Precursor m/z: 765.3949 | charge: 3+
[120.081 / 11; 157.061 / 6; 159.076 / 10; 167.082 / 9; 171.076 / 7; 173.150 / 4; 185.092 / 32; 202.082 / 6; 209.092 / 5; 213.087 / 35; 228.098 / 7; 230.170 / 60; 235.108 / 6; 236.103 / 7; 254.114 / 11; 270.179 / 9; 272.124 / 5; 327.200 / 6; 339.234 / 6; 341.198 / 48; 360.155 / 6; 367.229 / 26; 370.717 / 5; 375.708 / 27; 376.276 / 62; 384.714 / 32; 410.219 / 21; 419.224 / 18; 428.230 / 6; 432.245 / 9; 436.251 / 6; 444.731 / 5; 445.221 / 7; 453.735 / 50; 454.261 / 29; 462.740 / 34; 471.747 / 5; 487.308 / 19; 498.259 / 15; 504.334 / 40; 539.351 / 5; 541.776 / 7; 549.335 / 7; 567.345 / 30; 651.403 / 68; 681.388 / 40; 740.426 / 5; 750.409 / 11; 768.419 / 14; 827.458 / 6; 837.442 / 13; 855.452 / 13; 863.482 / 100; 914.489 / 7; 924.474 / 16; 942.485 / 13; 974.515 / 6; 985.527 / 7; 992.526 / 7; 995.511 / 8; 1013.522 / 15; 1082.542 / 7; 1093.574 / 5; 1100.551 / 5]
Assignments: 120.08 -> imm(F) | 159.08 -> int SA | 185.09 -> int PD-CO | 202.08 -> int NS | 213.09 -> int PD | 230.17 -> intact tag | 339.23 -> a(1) | 341.20 -> b(4)^2 | 360.16 -> int PDF | 367.23 -> b(1) | 375.71 -> b(5)-H2O^2 | 376.28 -> y(1) | 384.71 -> b(5)^2 | 419.22 -> b(6)-H2O^2 | 428.23 -> b(6)^2 | 432.25 -> y(5)^2 | 436.25 -> b(2)-H2O | 454.26 -> b(2) | 462.74 -> b(7)-H2O^2 | 471.75 -> b(7)^2 | 487.31 -> y(2)-NH3 | 498.26 -> b(8)-H2O^2 | 504.33 -> y(2) | 539.35 -> a(3) | 541.78 -> b(9)-H2O^2 | 549.34 -> b(3)-H2O | 567.35 -> b(3) | 651.40 -> y(3) | 681.39 -> b(4) | 740.43 -> a(5) | 750.41 -> b(5)-H2O | 768.42 -> b(5) | 827.46 -> a(6) | 837.44 -> b(6)-H2O | 855.45 -> b(6) | 863.48 -> y(5) | 914.49 -> a(7) | 924.47 -> b(7)-H2O | 942.49 -> b(7) | 974.52 -> y(6)-H2O | 985.53 -> a(8) | 992.53 -> y(6) | 995.51 -> b(8)-H2O | 1013.52 -> b(8) | 1082.54 -> b(9)-H2O | 1093.57 -> y(7) | 1100.55 -> b(9)
Possible identities:
* [TMT6plex]-HSLNSSSASTTEPDFQK[TMT6plex] 0.99
Modified residues: a TMT 6/10/11-plex tag on the N-terminus and a TMT 6/10/11-plex tag on K17
Theoretical neutral mass: 2293.1592 Da
Bonds covered: 15 of 16
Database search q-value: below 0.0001
Source protein: Leucine-rich PPR motif-containing protein, mitochondrial (LRPPRC, P42704)
Protein positions: 1021-1037
Protein's organism: Homo sapiens
Neutral mass: 2293.163 Da
Order not fixed by the main ion series: P13-D14

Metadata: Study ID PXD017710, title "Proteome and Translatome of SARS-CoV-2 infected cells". Species: Homo sapiens. Proteins were proteolysed with trypsin. The instrument in this experiment was Q Exactive HF; ions were fragmented by HCD.